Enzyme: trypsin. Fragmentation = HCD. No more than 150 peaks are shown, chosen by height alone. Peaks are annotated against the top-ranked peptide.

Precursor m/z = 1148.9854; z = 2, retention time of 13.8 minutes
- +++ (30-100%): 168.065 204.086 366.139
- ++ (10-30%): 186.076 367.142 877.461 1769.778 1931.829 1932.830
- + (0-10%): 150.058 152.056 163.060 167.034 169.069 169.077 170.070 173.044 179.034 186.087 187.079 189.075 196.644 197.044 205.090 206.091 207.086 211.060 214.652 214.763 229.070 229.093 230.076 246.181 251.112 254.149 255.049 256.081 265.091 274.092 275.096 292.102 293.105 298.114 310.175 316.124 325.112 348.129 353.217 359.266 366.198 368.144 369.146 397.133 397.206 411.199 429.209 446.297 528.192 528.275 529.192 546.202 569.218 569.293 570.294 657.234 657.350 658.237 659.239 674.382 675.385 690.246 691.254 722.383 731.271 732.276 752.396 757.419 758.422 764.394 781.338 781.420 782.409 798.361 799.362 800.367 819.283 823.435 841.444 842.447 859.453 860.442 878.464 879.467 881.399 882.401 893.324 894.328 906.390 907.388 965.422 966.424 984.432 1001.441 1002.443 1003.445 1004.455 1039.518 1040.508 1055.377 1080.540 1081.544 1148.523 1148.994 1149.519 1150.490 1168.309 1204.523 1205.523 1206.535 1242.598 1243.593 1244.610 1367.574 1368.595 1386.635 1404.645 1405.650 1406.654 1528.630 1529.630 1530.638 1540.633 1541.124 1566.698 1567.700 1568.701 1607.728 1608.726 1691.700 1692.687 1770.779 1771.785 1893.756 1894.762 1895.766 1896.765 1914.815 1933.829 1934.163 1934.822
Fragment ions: no assignments
Best candidate: no confident match
Precursor neutral mass: 2295.956 Da